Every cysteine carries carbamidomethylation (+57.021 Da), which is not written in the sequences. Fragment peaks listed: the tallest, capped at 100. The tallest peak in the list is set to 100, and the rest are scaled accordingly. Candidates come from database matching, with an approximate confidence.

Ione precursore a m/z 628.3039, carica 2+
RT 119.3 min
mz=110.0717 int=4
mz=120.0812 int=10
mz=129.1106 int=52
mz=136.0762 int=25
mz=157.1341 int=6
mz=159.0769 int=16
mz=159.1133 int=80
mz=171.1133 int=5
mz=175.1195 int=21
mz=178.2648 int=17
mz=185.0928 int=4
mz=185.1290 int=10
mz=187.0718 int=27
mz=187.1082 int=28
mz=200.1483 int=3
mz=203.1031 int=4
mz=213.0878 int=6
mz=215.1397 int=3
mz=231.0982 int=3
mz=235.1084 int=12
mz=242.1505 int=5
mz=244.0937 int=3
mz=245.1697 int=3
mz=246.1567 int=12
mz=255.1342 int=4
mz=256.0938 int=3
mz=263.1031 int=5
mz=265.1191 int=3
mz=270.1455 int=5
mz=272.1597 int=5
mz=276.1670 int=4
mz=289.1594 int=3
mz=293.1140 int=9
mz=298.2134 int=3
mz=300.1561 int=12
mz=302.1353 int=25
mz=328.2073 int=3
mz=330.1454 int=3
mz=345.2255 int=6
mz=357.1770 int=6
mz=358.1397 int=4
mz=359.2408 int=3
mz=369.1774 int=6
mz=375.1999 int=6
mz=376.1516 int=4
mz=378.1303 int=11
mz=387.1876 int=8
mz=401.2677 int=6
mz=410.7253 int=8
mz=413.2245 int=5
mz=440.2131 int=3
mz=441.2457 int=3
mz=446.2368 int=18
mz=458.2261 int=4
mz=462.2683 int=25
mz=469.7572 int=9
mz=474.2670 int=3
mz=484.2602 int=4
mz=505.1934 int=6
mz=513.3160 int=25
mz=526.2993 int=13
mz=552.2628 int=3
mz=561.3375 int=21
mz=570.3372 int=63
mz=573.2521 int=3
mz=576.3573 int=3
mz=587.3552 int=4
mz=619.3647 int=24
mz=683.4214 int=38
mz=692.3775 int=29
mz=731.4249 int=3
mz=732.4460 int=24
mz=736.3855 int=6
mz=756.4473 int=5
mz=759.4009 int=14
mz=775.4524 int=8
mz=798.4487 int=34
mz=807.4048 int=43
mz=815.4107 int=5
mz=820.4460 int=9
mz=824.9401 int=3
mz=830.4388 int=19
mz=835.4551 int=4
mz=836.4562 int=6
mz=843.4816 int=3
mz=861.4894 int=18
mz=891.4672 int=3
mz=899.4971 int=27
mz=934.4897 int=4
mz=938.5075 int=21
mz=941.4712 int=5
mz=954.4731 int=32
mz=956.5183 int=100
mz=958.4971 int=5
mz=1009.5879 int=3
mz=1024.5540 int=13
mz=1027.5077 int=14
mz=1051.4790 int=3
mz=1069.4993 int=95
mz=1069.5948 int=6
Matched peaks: 175.1195 (y1 +R), 276.1670 (y2 +T), 462.2683 (y4 +SV), 561.3375 (y5 +V), 692.3775 (y6 +M), 807.4048 (y7 +D), 954.4731 (y8 +F), 1069.4993 (y9 +D), 187.1082 (b2 +SV), 302.1353 (b3 +D), 159.1133 (a2), 378.1303 (internal DFD), 120.0812 (Imm-F)
Match: SVDFDMVSVTR - 99%
PTMs: none | Elemental formula: C53H86N14O19S | Calculated monoisotopic mass: 1254.5914 Da | Precursor error: +1.4 ppm | Matched intensity: 31% | Bond coverage: 8 of 10 | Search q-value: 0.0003 | Taxon: Rhizobium etli | Neutral mass: 1254.593 Da | Residues whose order the peaks leave open: S1-V2, S8-V9
Looks chimeric with: DALGTDLGPAGLR/2 at m/z 628.34, with 187.0718 (b2), 300.1561 (b3), 345.2255 (y3), 357.1770 (b4), 458.2261 (b5), 513.3160 (y5), 570.3372 (y6), 573.2521 (b6), 683.4214 (y7), 798.4487 (y8), 899.4971 (y9), 956.5183 (y10)

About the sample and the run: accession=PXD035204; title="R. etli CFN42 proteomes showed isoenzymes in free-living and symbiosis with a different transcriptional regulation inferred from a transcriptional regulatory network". The sample material stems from Rhizobium etli CFN 42. Conditions of this sample: strain: CFN42; material: free-living cells; setting: free-living culture; time: 6 h growth; medium: minimal medium with ammonium chloride and succinate. Digestion was done with trypsin. Data were collected with HCD fragmentation on LTQ.